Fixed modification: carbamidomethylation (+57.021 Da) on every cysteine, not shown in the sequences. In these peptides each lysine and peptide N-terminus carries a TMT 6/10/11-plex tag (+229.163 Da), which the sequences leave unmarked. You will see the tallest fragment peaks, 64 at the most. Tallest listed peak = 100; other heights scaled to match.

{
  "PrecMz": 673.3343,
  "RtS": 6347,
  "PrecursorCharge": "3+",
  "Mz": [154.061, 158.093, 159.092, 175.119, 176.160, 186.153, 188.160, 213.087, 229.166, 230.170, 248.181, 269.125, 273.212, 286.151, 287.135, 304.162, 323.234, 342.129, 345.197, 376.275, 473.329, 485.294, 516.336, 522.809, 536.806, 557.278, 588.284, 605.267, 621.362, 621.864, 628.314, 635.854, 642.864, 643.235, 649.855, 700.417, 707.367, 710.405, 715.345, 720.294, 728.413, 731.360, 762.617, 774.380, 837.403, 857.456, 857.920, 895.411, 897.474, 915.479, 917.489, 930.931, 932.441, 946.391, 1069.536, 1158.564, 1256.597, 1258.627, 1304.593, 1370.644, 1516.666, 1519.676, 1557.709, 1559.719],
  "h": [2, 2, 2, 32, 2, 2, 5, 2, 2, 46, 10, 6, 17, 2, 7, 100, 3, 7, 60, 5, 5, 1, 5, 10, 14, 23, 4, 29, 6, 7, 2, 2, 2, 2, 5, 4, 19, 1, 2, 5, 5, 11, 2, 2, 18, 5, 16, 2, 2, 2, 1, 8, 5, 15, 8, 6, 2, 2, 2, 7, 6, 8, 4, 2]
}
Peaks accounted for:
175.119 y1 +R
304.162 y2 +E
605.267 y4 +WD
720.294 y5 +D
946.391 y7 +PE
731.360 y10^2 +ASK
837.403 y12^2 +PD
345.197 b1 +D
557.278 b3 +PD
628.314 b4 +A
715.345 b5 +S
536.806 b6^2 +K
649.855 b8^2 +PE
707.367 b9^2 +D
857.920 b11^2 +WD
158.093 y1-17
286.151 y2-18
287.135 y2-17
1559.719 y11-17
213.087 int(PD)
342.129 int(PED)
516.336 int(ASK)
643.235 int(PEDWD)
728.413 int(PDASK)
159.092 Imm-W
230.170 cleaved tag
Candidate: DPDASKPEDWDER 0.99
Chemical formula: C81[13C]8H134N20[15N]2O31
Theoretical neutral mass: 2016.9794 Da
Mass error: +0.8 ppm
Bond coverage: 9 of 12
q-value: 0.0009
Taxon: Homo sapiens

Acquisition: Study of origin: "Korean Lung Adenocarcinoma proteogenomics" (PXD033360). Sample source (organism): Homo sapiens. Cryo-pulverized tissue lysed in 8 M urea, reduced, alkylated, LysC/trypsin digested, TMT 10-plex labelled, high-pH reversed-phase fractionated (24 fractions), nanoLC C18 50 cm, 180 min gradient, Q Exactive DDA HCD. Sample details: material: lung tissue; clinical group: never-smoker lung adenocarcinoma without EGFR or ALK alteration; extract: tryptic peptides, high-pH reversed-phase fraction, global proteome; fraction: 2. enzyme=trypsin. These are HCD spectra acquired on Q Exactive.